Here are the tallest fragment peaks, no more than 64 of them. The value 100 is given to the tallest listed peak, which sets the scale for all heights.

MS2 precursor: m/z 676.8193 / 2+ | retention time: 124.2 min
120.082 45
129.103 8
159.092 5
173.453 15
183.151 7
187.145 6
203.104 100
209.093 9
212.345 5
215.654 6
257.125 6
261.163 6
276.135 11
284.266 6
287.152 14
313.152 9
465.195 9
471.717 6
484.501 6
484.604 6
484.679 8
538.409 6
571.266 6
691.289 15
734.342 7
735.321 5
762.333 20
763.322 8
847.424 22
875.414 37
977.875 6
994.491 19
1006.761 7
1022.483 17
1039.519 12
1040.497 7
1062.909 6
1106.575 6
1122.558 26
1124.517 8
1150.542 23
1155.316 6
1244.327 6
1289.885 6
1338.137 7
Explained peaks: 203.10 = y2 | 465.20 = b3 | 691.29 = b5 | 762.33 = b6 | 875.41 = b7 | 1022.48 = b8 | 1150.54 = b9 | 313.15 = y3-18 | 287.15 = b2-17 | 847.42 = a7 | 994.49 = a8 | 261.16 = internal-IF | 276.14 = internal-FQ | 120.08 = Imm-F
ID: FRC[Carboxymethyl]PEAIFQPS
Probability: 0.50
Other candidates: FRC[Carboxymethyl]PEALFQPS (0.50)
Observed mass: 1351.624 Da

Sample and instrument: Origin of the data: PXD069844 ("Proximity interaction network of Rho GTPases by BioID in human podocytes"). Derived from Homo sapiens. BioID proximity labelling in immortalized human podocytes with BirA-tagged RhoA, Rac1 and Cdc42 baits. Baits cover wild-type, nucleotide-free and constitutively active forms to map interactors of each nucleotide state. Sample details: material: immortalized podocytes, streptavidin pulldown; treatment: BioID bait Cdc42; genotype: nucleotide-free mutant. The digesting enzyme was trypsin. Instrument | Orbitrap Fusion.